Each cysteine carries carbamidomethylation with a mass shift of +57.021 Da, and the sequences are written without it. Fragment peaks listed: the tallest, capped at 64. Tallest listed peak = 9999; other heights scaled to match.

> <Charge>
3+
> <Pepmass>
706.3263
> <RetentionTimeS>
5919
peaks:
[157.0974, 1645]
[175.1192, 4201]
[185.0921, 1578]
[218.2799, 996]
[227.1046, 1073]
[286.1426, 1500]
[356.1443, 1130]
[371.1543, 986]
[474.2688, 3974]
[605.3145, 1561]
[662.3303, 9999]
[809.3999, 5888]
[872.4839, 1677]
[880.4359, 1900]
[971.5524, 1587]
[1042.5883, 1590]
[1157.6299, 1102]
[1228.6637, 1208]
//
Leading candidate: AAGIDPEEYSGFAFGMGIER (90%)
Elemental formula: C94H137N23O31S
Calculated monoisotopic mass: 2115.9572 Da
Explained intensity: 72%
Bonds covered: 6 of 19
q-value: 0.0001
Protein: Phenylalanine--tRNA ligase alpha subunit (pheS, A0A147F447)
Protein positions: 298-317
Precursor neutral mass: 2115.957 Da
What each peak is:
175.1192  y1 +R
474.2688  y4 +GIE
605.3145  y5 +M
662.3303  y6 +G
809.3999  y7 +F
880.4359  y8 +A
227.1046  internal PE
286.1426  internal GID
356.1443  internal PEE
Probable co-eluting peptide: SPADAVDDLGALLR [z=2] - b2 185.0921, b4 371.1543, y8 872.4839, y9 971.5524, y10 1042.5883, y12 1228.6637

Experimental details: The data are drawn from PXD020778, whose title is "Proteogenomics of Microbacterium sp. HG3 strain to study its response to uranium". The biological source of the sample is Microbacterium sp. Recorded for this sample: strain: HG3. Cleavage enzyme: trypsin. Instrument for these spectra: Q Exactive HF.